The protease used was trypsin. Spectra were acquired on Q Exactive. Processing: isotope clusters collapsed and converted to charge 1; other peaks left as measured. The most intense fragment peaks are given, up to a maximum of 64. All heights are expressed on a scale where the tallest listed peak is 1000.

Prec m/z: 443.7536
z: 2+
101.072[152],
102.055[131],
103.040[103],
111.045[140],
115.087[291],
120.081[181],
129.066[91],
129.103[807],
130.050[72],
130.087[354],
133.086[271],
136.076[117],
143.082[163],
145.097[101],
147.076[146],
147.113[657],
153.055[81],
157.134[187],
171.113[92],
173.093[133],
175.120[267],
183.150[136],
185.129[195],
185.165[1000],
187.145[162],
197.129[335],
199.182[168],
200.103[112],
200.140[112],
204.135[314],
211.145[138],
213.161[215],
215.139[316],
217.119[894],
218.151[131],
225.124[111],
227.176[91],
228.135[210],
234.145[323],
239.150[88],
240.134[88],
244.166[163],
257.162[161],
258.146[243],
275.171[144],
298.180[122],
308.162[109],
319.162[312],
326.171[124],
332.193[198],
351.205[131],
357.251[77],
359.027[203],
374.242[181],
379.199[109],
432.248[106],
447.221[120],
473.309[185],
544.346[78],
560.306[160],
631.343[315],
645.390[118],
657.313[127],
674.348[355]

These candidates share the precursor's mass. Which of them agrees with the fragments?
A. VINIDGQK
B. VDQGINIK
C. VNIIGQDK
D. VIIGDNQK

A, which is VINIDGQK.

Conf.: very strong, 99%
Annotation:
  147.113 y1
  275.171 y2
  332.193 y3
  447.221 y4
  560.306 y5
  674.348 y6
  213.161 b2
  129.103 y1-H2O
  130.087 y1-NH3
  257.162 y2-H2O
  258.146 y2-NH3
  185.165 a2
  101.072 imm Q